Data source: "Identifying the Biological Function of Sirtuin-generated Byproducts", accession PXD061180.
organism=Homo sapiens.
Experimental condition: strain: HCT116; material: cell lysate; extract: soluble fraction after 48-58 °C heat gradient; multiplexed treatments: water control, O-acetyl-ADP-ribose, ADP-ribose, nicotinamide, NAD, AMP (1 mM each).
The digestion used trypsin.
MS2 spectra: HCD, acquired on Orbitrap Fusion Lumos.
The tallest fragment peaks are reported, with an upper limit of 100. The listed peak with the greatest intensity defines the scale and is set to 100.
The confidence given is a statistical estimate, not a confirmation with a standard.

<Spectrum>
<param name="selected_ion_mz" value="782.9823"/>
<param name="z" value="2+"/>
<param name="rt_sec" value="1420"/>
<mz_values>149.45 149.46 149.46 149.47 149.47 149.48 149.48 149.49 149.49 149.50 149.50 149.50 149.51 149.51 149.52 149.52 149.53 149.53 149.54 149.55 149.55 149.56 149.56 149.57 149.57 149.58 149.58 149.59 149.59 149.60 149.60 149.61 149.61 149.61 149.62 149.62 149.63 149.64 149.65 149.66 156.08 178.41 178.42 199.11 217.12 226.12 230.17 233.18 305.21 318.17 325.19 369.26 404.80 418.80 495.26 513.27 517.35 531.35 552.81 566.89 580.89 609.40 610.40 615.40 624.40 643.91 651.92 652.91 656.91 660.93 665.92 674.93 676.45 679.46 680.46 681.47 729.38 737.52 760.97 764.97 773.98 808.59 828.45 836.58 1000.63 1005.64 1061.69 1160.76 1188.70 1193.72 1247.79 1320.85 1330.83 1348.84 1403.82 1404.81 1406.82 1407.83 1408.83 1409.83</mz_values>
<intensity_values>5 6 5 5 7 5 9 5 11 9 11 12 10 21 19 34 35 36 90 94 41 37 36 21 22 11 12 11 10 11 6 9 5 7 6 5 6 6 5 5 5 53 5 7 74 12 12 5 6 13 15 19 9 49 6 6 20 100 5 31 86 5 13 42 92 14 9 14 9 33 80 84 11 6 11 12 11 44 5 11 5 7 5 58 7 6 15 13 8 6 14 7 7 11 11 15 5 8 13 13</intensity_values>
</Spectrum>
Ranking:
1. (tmtpro)-K(tmtpro)VPQVSTPT [confident, 98%]
Modified residues: a TMTpro tag on the N-terminus and a TMTpro tag on K1 | Elemental formula: C58[13C]14H123N13[15N]4O20 | Error: +1.2 ppm | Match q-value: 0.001 | Peptide ends: one end was not made by the enzyme
Fragment annotation:
199.11,y2-H2O
217.12,y2
305.21,cleaved tag
318.17,y3
325.19,internal VPQ
513.27,internal PQVST
531.35,b4++
580.89,b5++
615.40,b6-H2O++
624.40,b6++
665.92,b7-H2O++
674.93,b7++
729.38,y7
737.52,b1
773.98,p-H2O++
808.59,a2
828.45,y8
836.58,b2
1061.69,b4
1160.76,b5
1247.79,b6
1320.85,a7
1330.83,b7-H2O
1348.84,b7